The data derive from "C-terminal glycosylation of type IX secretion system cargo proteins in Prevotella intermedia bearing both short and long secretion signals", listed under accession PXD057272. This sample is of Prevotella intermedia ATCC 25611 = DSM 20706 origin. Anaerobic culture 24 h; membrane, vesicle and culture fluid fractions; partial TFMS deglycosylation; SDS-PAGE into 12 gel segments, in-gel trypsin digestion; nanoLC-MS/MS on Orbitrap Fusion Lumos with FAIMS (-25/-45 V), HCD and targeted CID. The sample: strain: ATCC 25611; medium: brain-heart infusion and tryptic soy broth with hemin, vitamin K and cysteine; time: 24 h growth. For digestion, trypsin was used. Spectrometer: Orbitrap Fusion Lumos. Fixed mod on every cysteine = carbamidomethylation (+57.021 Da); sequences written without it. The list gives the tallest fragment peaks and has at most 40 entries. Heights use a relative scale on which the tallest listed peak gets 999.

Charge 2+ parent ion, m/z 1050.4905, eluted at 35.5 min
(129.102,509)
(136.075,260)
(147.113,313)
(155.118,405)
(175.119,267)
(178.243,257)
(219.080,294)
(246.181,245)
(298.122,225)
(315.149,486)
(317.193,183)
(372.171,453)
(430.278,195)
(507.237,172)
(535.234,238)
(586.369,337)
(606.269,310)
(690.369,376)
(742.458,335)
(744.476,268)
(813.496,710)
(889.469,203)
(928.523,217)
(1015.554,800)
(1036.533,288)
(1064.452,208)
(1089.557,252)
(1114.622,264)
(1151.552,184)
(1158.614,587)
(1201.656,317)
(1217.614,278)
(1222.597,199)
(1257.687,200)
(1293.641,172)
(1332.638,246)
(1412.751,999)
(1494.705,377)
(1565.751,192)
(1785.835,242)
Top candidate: (+26)-CKGYASNAADFAQSEEVVK [85%]
Modifications: an acetaldehyde adduct on the N-terminus; Theoretical neutral mass: 2098.9630 Da; Error: +1.7 ppm; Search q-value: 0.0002; Precursor neutral mass: 2098.966 Da; Order not shown by the fragments: C1-K2, S6-N7, A12-Q13, S14-V17
Ion assignments:
  129.10 y1-H2O
  136.08 immonium Y
  147.11 y1
  246.18 y2
  298.12 b2-NH3
  315.15 b2
  372.17 b3
  507.24 a4
  535.23 b4
  606.27 b5
  690.37 y6
  889.47 y8
  1036.53 y9
  1064.45 b10
  1151.55 y10
  1222.60 y11
  1293.64 y12
  1494.71 y14
  1565.75 y15
  1785.84 y17